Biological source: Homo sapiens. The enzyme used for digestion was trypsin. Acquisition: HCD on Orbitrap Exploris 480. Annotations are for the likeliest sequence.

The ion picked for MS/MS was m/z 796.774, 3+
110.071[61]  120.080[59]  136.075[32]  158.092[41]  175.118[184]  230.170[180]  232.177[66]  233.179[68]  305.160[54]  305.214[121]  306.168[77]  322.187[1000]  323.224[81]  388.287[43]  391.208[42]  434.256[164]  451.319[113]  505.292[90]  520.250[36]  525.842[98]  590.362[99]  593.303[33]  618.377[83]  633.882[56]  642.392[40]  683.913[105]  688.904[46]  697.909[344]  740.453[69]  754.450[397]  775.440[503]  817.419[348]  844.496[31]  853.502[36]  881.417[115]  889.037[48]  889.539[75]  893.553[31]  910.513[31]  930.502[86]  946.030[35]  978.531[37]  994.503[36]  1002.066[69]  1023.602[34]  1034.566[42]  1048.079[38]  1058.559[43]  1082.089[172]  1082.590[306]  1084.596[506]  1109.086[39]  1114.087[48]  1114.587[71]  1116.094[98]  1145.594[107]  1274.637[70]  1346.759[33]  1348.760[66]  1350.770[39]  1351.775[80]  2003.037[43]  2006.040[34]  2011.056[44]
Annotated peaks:
* 175.118 = y1+
* 322.187 = y2+
* 881.417 = y7+
* 994.503 = y8+
* 434.256 = b1+
* 505.292 = b2+
* 618.377 = b3+
* 525.842 = b4++
* 590.362 = b5++
* 633.882 = b6++
* 697.909 = b7++
* 754.450 = b8++
* 853.502 = b10++
* 158.092 = y1-NH3+
* 305.160 = y2-NH3+
* 520.250 = y4-CH4SO+
* 817.419 = y7-CH4SO+
* 930.502 = y8-CH4SO+
* 1058.559 = y9-CH4SO+
* 1145.594 = y10-CH4SO+
* 1274.637 = y11-CH4SO+
* 688.904 = b7-H2O++
* 844.496 = b10-H2O++
* 775.440 = precursor-CH4SO+++
* 120.080 = imm. F
* 305.214 = intact tag
Sequence: [+304.2071]-EALK[+304.2071]ESQLPTVM[+15.9949]DFR (prob. 0.99)
Chemical formula: C93[13C]14H176N22[15N]4O32S
Calculated monoisotopic mass: 2387.3016 Da
Share of listed intensity explained: 58%